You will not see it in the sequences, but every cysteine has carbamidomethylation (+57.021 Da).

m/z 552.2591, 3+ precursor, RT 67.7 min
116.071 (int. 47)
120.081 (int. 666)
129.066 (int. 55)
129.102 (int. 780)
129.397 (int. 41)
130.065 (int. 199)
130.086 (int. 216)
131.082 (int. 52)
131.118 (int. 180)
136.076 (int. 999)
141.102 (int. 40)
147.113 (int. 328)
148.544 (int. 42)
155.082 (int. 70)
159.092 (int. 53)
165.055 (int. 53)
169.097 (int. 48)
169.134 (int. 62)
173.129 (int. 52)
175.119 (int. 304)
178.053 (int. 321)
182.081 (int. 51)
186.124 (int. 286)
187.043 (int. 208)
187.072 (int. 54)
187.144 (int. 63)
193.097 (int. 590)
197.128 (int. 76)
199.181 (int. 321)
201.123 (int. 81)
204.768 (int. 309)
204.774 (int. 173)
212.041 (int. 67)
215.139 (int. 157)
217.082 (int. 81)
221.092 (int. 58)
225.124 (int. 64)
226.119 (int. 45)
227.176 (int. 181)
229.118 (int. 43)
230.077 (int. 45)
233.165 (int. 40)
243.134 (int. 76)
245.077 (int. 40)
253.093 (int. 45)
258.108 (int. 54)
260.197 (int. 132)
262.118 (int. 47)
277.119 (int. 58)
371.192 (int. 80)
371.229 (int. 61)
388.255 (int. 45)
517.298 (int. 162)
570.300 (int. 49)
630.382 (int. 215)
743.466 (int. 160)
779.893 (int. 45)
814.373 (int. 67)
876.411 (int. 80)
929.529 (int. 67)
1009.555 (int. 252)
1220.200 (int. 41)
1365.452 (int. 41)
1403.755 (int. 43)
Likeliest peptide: GYNDEM[+15.9949]GELIEQLK 0.99
Elemental formula: C70H111N17O27S
Theoretical neutral mass: 1653.7556 Da
Bonds covered: 8 of 13
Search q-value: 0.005
Labelled peaks: y1-H2O at 129.10, y1-NH3 at 130.09, Y immonium at 136.08, y1 at 147.11, a2 at 193.10, b2 at 221.09, y2 at 260.20, internal IEQ at 371.19, y3-NH3 at 371.23, y3 at 388.26, y4 at 517.30, y5 at 630.38, y6 at 743.47, y8 at 929.53

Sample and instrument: Digestion enzyme: trypsin. MS instrument: Q Exactive.